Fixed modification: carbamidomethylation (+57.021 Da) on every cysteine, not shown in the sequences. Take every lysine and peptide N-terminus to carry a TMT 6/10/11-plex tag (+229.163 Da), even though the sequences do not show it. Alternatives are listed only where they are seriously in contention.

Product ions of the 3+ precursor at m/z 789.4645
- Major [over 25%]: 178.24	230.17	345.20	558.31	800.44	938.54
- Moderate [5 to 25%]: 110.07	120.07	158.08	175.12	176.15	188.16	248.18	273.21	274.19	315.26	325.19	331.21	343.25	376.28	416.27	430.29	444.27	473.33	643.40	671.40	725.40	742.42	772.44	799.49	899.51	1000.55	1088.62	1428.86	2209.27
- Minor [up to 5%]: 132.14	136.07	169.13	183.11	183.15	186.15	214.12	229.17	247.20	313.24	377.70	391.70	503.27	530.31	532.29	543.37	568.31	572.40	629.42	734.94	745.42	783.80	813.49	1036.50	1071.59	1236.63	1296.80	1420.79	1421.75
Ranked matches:
  DVNLEVTAKPVPLNSGVR 0.99
PTMs: only the fixed ones
Matched intensity: 62%
Protein match: N-myc-interactor (NMI, Q13287)
Protein positions: 130-147
Measured neutral mass: 2365.372 Da
Explained peaks:
| m/z | ion |
|---|---|
| 230.17 | cleaved tag |
| 938.54 | y9 |
| 345.20 | b1 |
| 558.31 | b3 |
| 800.44 | b5 |
| 175.12 | y1 |
| 274.19 | y2 |
| 742.42 | y7 |
| 671.40 | b4 |
| 444.27 | b2 |
| 1428.86 | b9 |
| 899.51 | b6 |
| 1000.55 | b7 |
| 416.27 | a2 |
| 725.40 | y7-NH3 |
| 325.19 | internal-PLN |
| 331.21 | y3 |
| 772.44 | a5 |
| 643.40 | a4 |
| 530.31 | a3 |
| 1071.59 | b8 |
| 568.31 | internal-PLNSGV |
| 629.42 | internal-VTAK |
| 532.29 | y5 |
| 214.12 | internal-VN |

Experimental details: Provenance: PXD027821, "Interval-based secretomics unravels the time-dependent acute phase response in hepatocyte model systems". The sample derives from Homo sapiens. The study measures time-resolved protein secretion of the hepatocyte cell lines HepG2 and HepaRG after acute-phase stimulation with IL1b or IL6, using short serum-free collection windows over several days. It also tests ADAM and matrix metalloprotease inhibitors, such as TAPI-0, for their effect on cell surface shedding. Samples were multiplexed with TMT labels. Experimental condition: material: secretome (cell culture supernatant). For digestion, trypsin was used. Analysis was carried out on Q Exactive.